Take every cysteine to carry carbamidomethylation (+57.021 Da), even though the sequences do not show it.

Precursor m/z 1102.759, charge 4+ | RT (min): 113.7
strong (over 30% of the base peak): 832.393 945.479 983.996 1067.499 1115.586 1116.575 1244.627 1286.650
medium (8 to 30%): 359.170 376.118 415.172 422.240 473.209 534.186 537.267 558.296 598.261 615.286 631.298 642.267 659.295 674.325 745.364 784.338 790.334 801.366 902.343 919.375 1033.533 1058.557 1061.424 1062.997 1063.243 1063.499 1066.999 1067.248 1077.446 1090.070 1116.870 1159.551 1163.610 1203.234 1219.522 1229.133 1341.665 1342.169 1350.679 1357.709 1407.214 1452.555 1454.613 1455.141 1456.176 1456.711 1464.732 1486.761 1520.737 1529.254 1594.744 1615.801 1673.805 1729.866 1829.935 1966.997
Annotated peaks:
422.240	y3
537.267	y4
674.325	y5
745.364	y6
832.393	y7
945.479	y8
1058.557	y9
1115.586	y10
558.296	y10 2+
1244.627	y11
1357.709	y12
1486.761	y13
1615.801	y14
1829.935	y16
1966.997	y17
983.996	y17 2+
1033.533	y18 2+
1090.070	y19 2+
1163.610	y20 2+
1229.133	y21 2+
1286.650	y22 2+
1350.679	y23 2+
1407.214	y24 2+
1464.732	y25 2+
1529.254	y26 2+
1063.499	y27 3+
1673.805	y29 2+
1066.999	y36 4+
615.286	b6
801.366	b7
1219.522	b11
1341.665	y23-H2O 2+
1342.169	y23-NH3 2+
1520.737	y26-NH3 2+
598.261	b6-NH3
784.338	b7-NH3
359.170	internal PFN
376.118	internal MED
415.172	internal NNW
659.295	internal PFNNW
790.334	internal PFNNWM
1067.248	y36 4+ iso1
1067.499	y36 4+ iso2
Top candidate: AAPFNNWMESAMEDLQDMFIVHTIEEIEGLISAHDQFK with an M+1 precursor - good
Theoretical neutral mass: 4406.0334 Da; Explained intensity: 77%; Bonds covered: 28 of 37

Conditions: The sample was sourced from Homo sapiens. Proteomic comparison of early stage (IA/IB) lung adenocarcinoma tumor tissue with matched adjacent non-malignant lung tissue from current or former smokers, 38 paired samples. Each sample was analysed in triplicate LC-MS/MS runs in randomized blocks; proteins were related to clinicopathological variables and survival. Experimental condition: material: lung tissue; clinical group: lung adenocarcinoma tumor; method: nanoLC-MS/MS, Q Exactive Plus, data-dependent, label-free. Proteins were subjected to digestion with trypsin. The fragmentation method was HCD.